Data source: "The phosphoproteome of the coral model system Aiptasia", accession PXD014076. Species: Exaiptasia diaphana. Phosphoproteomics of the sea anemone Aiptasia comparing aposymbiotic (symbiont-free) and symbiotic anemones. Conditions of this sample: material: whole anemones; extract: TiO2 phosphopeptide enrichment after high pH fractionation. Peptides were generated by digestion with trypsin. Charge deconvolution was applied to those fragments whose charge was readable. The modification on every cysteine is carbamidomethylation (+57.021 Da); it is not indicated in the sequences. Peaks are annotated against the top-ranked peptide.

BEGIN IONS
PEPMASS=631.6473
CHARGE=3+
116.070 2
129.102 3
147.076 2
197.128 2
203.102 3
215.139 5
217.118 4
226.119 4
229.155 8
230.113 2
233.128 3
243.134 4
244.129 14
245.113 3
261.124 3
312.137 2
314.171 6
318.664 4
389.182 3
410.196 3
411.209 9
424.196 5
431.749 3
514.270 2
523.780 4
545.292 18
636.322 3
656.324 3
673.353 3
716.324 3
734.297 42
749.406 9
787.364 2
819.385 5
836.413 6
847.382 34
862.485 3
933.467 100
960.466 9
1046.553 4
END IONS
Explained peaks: 545.292 y5; 673.353 y6; 836.413 y7; 933.467 y8; 1046.553 y9; 523.780 y9²⁺; 734.297 b6; 847.382 b7; 424.196 b7²⁺; 960.466 b8; 129.102 y1-H2O; 656.324 y6-NH3; 819.385 y7-NH3; 410.196 y7-NH3²⁺; 411.209 b4-H3PO4; 636.322 b6-H3PO4; 318.664 b6-H3PO4²⁺; 749.406 b7-H3PO4; 862.485 b8-H3PO4; 431.749 b8-H3PO4²⁺; 226.119 int(PQ); 233.128 int(PY-CO); 261.124 int(PY); 389.182 int(PYQ); 716.324 int(PYQPTE)
Potential peptides:
* RNS(+79.97)APQILPYQPTEAK 0.90
Monoisotopic mass: 1891.9193 Da
Mass error: +0.4 ppm
Share of listed intensity explained: 82%
Bonds covered: 6 of 15
Neutral mass: 1891.920 Da
Order taken from the database: R1-Q6, P12-K16